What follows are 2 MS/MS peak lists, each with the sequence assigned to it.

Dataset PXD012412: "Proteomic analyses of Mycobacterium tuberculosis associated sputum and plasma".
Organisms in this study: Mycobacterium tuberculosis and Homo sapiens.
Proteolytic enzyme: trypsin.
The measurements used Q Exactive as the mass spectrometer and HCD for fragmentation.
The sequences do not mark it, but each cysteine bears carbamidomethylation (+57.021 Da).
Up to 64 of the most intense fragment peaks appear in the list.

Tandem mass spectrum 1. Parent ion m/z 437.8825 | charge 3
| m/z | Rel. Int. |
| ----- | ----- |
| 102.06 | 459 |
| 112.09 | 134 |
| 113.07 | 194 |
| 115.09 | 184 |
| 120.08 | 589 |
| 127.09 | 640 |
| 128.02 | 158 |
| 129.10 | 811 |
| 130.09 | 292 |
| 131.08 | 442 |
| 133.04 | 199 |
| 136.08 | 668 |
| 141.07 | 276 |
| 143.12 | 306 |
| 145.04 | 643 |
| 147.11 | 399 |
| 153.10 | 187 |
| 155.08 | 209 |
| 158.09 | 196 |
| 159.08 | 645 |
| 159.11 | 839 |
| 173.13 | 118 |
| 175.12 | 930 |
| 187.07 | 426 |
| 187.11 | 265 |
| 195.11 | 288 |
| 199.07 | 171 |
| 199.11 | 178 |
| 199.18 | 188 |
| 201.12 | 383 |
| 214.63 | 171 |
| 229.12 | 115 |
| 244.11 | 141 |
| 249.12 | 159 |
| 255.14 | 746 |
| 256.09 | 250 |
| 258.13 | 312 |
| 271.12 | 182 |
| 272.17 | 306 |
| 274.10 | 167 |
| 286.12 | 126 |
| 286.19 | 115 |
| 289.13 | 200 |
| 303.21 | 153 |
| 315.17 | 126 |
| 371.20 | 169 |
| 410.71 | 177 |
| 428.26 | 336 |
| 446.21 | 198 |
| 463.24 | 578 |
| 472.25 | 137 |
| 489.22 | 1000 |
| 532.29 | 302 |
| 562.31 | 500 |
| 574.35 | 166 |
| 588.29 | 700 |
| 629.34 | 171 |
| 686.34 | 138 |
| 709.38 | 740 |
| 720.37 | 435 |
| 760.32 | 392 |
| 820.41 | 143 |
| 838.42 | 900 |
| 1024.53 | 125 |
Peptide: TGESVEFVCKR
How sure: almost certain, 99%
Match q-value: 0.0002 | Neutral mass: 1310.626 Da
Peak annotations:
- imm E, 102.06
- imm R-NH3, 112.09
- imm F, 120.08
- a2, 131.08
- imm C(cam), 133.04
- b2-H2O, 141.07
- y1-NH3, 158.09
- b2, 159.08
- y1, 175.12
- internal GES-H2O, 256.09
- internal GES, 274.10
- y2-NH3, 286.19
- y2, 303.21
- y6-H2O^2, 410.71
- y3-NH3, 446.21
- y3, 463.24
- y4, 562.31
- y5, 709.38
- y6-H2O, 820.41
- y6, 838.42
- y8, 1024.53

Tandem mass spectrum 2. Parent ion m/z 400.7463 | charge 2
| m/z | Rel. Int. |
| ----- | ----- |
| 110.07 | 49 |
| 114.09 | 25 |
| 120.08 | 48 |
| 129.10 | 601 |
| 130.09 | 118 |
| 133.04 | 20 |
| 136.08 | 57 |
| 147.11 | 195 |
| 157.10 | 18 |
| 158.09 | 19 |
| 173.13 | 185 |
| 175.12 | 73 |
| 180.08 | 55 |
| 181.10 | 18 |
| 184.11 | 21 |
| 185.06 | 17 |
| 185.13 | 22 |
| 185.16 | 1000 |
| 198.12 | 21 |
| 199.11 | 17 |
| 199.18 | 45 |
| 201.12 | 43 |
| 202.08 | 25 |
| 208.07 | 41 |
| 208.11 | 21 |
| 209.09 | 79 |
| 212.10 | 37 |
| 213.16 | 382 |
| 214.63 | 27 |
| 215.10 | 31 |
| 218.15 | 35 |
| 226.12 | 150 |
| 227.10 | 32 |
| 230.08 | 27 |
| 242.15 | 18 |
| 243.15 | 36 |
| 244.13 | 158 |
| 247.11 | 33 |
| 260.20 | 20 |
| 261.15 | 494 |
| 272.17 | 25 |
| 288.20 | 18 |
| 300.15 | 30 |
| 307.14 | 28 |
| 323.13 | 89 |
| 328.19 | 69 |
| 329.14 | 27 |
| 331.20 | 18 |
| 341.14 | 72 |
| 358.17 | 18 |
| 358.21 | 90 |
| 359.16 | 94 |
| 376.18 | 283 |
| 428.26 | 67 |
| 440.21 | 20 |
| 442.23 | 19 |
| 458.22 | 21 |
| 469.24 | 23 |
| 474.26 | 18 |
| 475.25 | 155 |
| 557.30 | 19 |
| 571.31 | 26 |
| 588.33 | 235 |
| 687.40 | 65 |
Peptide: IVLVDNK
How sure: almost certain, 99%
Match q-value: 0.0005 | Neutral mass: 799.478 Da
Peak annotations:
- y1-H2O, 129.10
- y1-NH3, 130.09
- y1, 147.11
- a2, 185.16
- internal DN-CO, 202.08
- b2, 213.16
- internal VD, 215.10
- internal DN, 230.08
- y2-H2O, 243.15
- y2-NH3, 244.13
- y2, 261.15
- internal LVD, 328.19
- internal VDN, 329.14
- y3-H2O, 358.17
- y3-NH3, 359.16
- y3, 376.18
- internal LVDN, 442.23
- y4-NH3, 458.22
- y4, 475.25
- y5-NH3, 571.31
- y5, 588.33
- y6, 687.40